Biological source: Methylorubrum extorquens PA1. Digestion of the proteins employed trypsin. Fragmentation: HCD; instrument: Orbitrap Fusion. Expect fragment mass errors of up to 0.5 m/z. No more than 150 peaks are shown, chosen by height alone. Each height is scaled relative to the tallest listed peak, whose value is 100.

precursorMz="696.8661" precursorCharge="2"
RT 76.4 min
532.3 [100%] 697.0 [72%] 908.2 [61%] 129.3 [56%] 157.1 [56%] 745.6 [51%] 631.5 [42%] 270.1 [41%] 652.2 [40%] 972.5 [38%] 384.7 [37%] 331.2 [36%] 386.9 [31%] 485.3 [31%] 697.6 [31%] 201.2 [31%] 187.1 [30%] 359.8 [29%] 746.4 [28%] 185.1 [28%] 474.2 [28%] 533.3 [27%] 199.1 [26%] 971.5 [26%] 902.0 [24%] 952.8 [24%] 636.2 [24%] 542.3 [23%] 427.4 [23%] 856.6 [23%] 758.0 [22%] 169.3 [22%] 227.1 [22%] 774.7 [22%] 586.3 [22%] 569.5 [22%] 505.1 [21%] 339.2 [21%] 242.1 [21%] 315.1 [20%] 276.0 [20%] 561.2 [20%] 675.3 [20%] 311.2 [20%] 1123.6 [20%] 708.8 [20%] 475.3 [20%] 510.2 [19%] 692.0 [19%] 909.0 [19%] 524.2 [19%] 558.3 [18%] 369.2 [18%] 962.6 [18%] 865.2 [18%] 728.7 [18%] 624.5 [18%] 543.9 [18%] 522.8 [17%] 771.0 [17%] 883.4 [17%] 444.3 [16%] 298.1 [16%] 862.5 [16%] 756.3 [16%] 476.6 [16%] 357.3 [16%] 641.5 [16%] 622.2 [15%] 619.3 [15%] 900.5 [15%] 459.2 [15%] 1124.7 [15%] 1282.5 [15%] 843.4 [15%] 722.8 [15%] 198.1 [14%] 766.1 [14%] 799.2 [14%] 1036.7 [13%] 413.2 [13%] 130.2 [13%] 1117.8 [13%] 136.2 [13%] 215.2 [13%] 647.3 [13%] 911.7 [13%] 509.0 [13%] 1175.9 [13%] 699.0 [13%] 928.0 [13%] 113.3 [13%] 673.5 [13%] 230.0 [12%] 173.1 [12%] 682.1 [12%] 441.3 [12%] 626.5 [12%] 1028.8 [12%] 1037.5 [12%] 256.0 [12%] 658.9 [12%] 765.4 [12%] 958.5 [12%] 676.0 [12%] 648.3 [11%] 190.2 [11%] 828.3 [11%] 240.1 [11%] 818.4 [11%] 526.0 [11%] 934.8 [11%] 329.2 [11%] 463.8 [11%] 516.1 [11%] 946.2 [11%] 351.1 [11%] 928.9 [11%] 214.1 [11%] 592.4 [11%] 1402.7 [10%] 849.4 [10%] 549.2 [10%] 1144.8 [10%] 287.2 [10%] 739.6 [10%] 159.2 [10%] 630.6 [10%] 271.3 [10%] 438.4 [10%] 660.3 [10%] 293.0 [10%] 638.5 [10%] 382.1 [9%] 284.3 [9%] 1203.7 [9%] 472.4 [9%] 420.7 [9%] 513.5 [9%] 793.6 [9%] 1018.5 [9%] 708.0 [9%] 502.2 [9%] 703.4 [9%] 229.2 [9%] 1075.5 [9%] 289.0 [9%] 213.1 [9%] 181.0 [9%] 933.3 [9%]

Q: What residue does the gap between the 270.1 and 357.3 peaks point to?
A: Measured gap 87.2 versus residue mass 87.0: a match to serine (S).

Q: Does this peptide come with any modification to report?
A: Modified: yes (carbamylation on the N-terminus).

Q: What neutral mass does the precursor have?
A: 1391.718 Da [(m/z − 1.00728) × 2].

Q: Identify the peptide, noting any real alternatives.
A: [Carbamyl]-ILSQYNVGAQTR
Probability: 0.90
Also possible: nothing close

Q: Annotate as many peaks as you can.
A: a1 129.3, Imm-Y 136.2, b1 157.1, a2 242.1, b2 270.1, y2 276.0, a3 329.2, b3-H2O 339.2, b3 357.3, b4 485.3, y5 532.3, y5 iso1 533.3, y6 631.5, y7 745.6, y7 iso1 746.4, b7-H2O 843.4, b8-H2O 900.5, y8 908.2, b9-H2O 971.5, b9-NH3 972.5, y9 1036.7, y10 1123.6, y10 iso1 1124.7